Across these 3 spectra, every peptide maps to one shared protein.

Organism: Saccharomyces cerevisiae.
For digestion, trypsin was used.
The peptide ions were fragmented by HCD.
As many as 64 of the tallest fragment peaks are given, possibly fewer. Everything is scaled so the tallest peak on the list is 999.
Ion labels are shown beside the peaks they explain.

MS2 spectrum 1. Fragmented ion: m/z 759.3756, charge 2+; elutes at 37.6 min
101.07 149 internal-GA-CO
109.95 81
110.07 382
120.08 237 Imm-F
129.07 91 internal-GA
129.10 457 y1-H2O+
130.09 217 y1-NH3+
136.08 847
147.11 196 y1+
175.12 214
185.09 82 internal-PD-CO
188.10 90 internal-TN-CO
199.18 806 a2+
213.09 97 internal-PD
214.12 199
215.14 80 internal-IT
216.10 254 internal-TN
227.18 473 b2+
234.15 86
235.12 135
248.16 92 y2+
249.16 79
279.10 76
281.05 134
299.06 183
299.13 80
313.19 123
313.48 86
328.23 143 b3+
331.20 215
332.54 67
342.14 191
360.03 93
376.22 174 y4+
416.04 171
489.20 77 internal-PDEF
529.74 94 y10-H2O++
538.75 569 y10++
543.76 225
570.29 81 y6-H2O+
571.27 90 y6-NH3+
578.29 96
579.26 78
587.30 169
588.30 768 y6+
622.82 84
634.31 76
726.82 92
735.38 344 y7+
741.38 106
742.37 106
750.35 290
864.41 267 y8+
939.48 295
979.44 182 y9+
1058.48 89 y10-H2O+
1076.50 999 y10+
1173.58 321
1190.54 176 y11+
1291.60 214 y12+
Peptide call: LITNPDEFPDGATK (probable)

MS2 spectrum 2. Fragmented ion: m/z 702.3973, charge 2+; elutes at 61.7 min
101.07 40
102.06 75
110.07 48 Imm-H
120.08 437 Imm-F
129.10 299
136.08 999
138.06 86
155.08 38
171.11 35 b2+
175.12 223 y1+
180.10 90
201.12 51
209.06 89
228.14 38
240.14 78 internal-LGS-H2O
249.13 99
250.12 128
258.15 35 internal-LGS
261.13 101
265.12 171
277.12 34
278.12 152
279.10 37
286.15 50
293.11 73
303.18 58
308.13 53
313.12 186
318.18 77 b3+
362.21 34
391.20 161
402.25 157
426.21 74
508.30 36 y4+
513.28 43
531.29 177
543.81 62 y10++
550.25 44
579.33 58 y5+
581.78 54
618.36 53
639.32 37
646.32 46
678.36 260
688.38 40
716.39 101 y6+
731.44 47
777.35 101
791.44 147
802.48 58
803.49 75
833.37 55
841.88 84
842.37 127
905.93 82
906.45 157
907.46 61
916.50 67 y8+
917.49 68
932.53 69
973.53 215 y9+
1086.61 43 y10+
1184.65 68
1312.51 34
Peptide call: LGFLGSLHASVFR (confident)

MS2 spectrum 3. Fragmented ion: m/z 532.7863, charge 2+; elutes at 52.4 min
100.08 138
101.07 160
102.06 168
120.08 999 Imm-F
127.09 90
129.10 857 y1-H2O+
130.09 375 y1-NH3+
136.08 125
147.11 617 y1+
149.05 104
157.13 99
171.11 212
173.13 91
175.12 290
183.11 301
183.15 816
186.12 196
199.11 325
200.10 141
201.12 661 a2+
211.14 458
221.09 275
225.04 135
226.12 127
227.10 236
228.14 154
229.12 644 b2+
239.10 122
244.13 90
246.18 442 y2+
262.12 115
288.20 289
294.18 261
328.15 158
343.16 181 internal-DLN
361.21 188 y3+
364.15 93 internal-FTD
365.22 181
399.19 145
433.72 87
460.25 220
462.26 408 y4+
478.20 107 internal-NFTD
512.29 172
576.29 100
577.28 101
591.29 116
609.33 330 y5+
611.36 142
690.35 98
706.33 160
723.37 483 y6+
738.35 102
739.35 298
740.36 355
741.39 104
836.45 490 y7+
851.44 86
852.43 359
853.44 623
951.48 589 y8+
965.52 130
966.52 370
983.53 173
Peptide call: IDLNFTDVK (confident)
Probably mixed in: TPETAIDKEVFAFK (3+, m/z 532.62): b2+ 199.11, y2+ 294.18, b3+ 328.15, y3+ 365.22, y4+ 512.29, y5+ 611.36

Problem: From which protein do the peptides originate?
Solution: Translation factor GUF1, mitochondrial (GUF1, P46943).

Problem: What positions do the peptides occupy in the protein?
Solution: IDLNFTDVK (176-184), LGFLGSLHASVFR (385-397), LITNPDEFPDGATK (428-441).

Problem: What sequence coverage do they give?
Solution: 36 of 645 residues covered (6%).